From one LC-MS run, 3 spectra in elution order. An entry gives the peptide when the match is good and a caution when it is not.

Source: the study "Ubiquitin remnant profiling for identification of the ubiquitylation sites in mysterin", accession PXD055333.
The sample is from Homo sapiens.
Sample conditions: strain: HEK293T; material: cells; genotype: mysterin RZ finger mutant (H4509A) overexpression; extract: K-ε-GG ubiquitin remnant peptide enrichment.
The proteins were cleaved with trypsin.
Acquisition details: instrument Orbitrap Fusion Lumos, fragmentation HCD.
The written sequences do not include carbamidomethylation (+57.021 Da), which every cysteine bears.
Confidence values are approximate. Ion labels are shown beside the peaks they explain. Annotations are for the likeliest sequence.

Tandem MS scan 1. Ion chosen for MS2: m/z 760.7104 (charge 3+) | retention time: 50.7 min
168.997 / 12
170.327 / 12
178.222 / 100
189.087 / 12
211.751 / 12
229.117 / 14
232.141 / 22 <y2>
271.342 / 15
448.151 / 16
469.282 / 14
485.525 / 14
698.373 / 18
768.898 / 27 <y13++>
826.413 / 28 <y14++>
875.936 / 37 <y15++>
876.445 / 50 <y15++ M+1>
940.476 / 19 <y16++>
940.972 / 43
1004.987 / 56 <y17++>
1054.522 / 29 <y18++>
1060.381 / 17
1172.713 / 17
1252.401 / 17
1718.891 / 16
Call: ATVEEVDAAMNARPHK(+114.04)VDGR - fairly confident, 90%
Cleavages seen: 7 of 19
Measured neutral mass: 2279.109 Da
Stretches of unproven order: A1-T2, A8-D18, G19-R20

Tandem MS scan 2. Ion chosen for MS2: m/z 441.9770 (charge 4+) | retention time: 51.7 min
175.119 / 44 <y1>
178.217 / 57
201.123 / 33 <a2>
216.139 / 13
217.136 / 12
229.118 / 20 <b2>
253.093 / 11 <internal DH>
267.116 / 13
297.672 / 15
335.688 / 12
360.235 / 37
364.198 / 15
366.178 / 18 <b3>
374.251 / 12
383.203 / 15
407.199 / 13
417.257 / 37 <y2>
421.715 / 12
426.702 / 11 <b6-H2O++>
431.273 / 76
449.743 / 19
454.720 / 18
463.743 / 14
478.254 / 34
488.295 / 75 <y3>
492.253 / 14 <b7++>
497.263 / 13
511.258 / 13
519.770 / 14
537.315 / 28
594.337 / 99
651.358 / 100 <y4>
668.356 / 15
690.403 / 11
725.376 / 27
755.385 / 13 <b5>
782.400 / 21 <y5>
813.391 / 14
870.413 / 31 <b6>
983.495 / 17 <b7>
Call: LDHK(+114.04)FDLMYAK(+114.04)R - fairly confident, 90%
Cleavages seen: 9 of 11
Measured neutral mass: 1763.879 Da
Stretches of unproven order: L1-D2, K4-F5

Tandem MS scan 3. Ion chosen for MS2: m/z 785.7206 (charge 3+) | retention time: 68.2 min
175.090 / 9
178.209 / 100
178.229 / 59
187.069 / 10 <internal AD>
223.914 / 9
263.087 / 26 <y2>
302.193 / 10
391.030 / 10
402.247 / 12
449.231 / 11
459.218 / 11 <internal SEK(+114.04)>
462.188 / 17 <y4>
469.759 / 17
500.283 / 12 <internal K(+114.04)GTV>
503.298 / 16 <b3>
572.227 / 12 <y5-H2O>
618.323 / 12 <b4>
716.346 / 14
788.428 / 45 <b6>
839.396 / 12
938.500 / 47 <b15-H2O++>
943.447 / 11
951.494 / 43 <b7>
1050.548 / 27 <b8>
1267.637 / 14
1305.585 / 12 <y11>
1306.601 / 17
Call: K(+114.04)FLDGIYVSEK(+114.04)GTVQQADE - tentative, 40% / anything else - tentative, 60%
Measured neutral mass: 2354.140 Da